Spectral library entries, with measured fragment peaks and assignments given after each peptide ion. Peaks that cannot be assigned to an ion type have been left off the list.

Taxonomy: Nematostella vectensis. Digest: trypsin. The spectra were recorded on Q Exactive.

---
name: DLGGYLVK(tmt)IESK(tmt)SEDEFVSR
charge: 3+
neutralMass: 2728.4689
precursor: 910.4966
ions:
  112.087: 12  # R-NH3 immonium
  120.080: 15  # F immonium
  136.075: 23  # Y immonium
  157.108: 4  # y1-H2O
  158.092: 11  # y1-NH3
  175.118: 75  # y1
  201.123: 87  # a2
  229.117: 24  # b2
  230.169: 100  # tag ion
  245.123: 15  # y2-NH3
  262.150: 16  # y2
  278.112: 10  # int(GGY)
  286.139: 8  # b3
  319.164: 4  # y5++
  343.160: 28  # b4
  344.191: 5  # y3-NH3
  361.219: 7  # y3
  391.196: 9  # int(LGGY)
  457.332: 5  # int(VK(tmt))
  478.228: 18  # a5
  488.213: 4  # b5-H2O
  506.222: 20  # b5
  508.286: 28  # y4
  570.415: 8  # int(LVK(tmt))
  591.311: 5  # a6
  619.312: 15  # b6
  637.328: 82  # y5
  718.374: 5  # b7
  752.356: 14  # y6
  881.392: 4  # y7
  968.426: 14  # y8
  1075.629: 15  # b8
  1188.714: 8  # b9
  1317.756: 9  # b10
  1325.686: 6  # y9
  1412.714: 43  # y10
  1541.759: 20  # y11
  1654.837: 22  # y12
  1762.046: 7  # b12
  1978.118: 11  # b14
  1994.074: 6  # y13-H2O
  2012.099: 39  # y13
  2093.147: 34  # b15
  2111.167: 41  # y14
  2222.189: 13  # b16
  2224.246: 35  # y15
  2341.260: 5  # a17
  2369.257: 7  # b17
  2387.313: 8  # y16
  2444.339: 20  # y17
  2468.320: 6  # b18
  2501.350: 62  # y18
  2596.424: 5  # y19-H2O
  2614.440: 60  # y19
Confidence: secure

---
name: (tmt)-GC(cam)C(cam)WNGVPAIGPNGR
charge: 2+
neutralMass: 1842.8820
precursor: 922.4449
ions:
  112.087: 7  # R-NH3 immonium
  133.043: 5  # C(cam) immonium
  141.102: 4  # int(PA-CO)
  155.081: 5  # int(GP)
  158.092: 6  # y1-NH3
  169.097: 7  # int(PA)
  175.118: 24  # y1
  212.102: 8  # int(PN)
  230.169: 100  # tag ion
  232.140: 8  # y2
  259.195: 6  # a1
  269.124: 7  # int(GPN)
  287.190: 12  # b1
  326.144: 4  # int(GPNG)
  329.156: 7  # y3-NH3
  419.226: 12  # a2
  426.208: 9  # y4-NH3
  443.234: 9  # y4
  447.221: 13  # b2
  483.229: 20  # y5-NH3
  500.256: 32  # y5
  579.255: 16  # a3
  607.251: 15  # b3
  613.340: 11  # y6
  684.377: 5  # y7
  764.402: 16  # y8-NH3
  765.334: 12  # a4
  781.428: 80  # y8
  793.330: 8  # b4
  879.376: 5  # a5
  907.372: 24  # b5
  913.442: 8  # precursor-H2O++
  936.396: 4  # a6
  937.519: 16  # y10
  964.393: 53  # b6
  1034.532: 4  # y11-NH3
  1035.465: 42  # a7
  1046.433: 5  # b7-NH3
  1051.563: 15  # y11
  1063.461: 60  # b7
  1203.549: 4  # a9
  1231.549: 17  # b9
  1237.642: 14  # y12
  1344.634: 8  # b10
  1397.669: 8  # y13
  1401.648: 5  # b11
  1557.688: 4  # y14
Confidence: secure

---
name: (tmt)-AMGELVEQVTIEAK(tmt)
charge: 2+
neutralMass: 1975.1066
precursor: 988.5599
ions:
  101.071: 3  # Q immonium
  102.055: 2  # E immonium
  201.123: 2  # int(VT)
  215.138: 2  # int(TI)
  230.169: 100  # tag ion
  240.097: 3  # int(EQ-H2O)
  243.133: 2  # int(EL)
  258.107: 5  # int(EQ)
  273.211: 21  # a1
  300.154: 3  # int(GEL)
  301.206: 52  # b1
  318.111: 3  # int(MGE)
  357.175: 4  # int(VEQ)
  376.274: 56  # y1
  404.252: 11  # a2
  431.195: 2  # int(MGEL)
  432.246: 34  # b2
  447.311: 69  # y2
  489.268: 17  # b3
  558.343: 6  # y3-H2O
  576.353: 51  # y3
  590.315: 17  # a4
  618.309: 74  # b4
  689.437: 25  # y4
  703.398: 13  # a5
  731.393: 76  # b5
  772.474: 3  # y5-H2O
  790.484: 52  # y5
  802.466: 7  # a6
  830.461: 62  # b6
  889.552: 24  # y6
  931.509: 5  # a7
  959.503: 47  # b7
  999.599: 3  # y7-H2O
  1000.584: 6  # y7-NH3
  1017.610: 21  # y7
  1059.567: 8  # a8
  1087.562: 52  # b8
  1128.642: 6  # y8-H2O
  1146.652: 35  # y8
  1158.635: 3  # a9
  1186.629: 35  # b9
  1245.720: 22  # y9
  1269.667: 11  # b10-H2O
  1287.677: 20  # b10
  1358.804: 13  # y10
  1382.749: 10  # b11-H2O
  1400.760: 5  # b11
  1487.849: 4  # y11
  1529.802: 16  # b12
  1544.867: 11  # y12
  1600.840: 6  # b13
  1675.905: 10  # y13
Confidence: secure

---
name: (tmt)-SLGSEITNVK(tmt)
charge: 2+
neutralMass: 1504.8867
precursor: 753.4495
ions:
  230.170: 100  # tag ion
  289.206: 4  # a1
  317.201: 14  # b1
  376.275: 32  # y1
  402.291: 3  # a2
  430.284: 9  # b2
  475.344: 5  # y2
  487.305: 5  # b3
  574.340: 4  # b4
  589.389: 7  # y3
  675.388: 4  # a5
  690.431: 9  # y4
  703.380: 16  # b5
  803.515: 5  # y5
  816.464: 8  # b6
  917.513: 6  # b7
  1031.553: 9  # b8
  1076.609: 9  # y8
  1130.629: 8  # b9
  1189.703: 4  # y9
Confidence: secure